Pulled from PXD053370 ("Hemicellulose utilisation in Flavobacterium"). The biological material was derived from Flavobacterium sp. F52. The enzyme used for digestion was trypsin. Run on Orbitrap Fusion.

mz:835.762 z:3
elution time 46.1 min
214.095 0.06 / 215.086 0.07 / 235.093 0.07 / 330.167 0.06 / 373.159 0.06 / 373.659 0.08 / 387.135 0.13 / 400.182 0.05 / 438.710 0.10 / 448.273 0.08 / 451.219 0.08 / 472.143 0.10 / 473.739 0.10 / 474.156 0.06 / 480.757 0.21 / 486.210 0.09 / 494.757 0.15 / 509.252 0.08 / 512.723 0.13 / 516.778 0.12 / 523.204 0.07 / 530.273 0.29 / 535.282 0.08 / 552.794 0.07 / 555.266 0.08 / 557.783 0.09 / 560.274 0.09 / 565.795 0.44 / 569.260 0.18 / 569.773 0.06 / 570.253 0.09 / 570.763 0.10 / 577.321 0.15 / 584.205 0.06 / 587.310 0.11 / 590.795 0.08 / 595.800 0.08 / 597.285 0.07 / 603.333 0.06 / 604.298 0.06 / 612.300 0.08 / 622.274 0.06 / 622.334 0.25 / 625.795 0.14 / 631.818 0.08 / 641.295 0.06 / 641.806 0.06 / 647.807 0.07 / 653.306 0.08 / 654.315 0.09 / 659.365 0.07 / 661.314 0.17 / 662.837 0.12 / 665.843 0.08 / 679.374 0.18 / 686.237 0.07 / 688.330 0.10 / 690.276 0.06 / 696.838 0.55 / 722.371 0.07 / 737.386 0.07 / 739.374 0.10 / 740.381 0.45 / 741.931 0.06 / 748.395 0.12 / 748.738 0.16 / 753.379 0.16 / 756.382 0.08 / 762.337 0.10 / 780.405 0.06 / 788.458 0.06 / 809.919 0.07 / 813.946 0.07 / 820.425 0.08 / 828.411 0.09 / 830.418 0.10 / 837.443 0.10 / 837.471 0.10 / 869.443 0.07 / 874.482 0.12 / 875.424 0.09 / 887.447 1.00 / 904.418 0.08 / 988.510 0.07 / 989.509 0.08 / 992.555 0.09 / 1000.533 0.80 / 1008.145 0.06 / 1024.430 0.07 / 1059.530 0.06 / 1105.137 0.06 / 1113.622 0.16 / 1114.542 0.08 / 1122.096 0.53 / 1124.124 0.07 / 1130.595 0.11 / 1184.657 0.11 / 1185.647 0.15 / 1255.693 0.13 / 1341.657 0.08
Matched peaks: a2 (235.093), y4 (448.273), b9^2+ (512.723), b4 (523.204), b10^2+ (569.260), y5 (577.321), b11^2+ (625.795), b12^2+ (661.314), b13-NH3^2+ (688.330), b13^2+ (696.838), y6-H2O (722.371), y6 (740.381), b14^2+ (753.379), b15^2+ (809.919), y7-H2O (869.443), y7 (887.447), y8 (1000.533), b9 (1024.430), y9 (1113.622), b20-H2O^2+ (1114.542), y20^2+ (1122.096), y10 (1184.657), y11 (1255.693)
ID: MMPYSDKGNLIAAILFYESTLK (99%)
Molecular formula: C115H181N25O33S2
Share of listed intensity explained: 42%
From protein: Uncharacterized protein (BB050_01623, A0A1G5C2L7)
Position in protein: 118-139
Order taken from the database: P3-Y4, S5-N9, S19-K22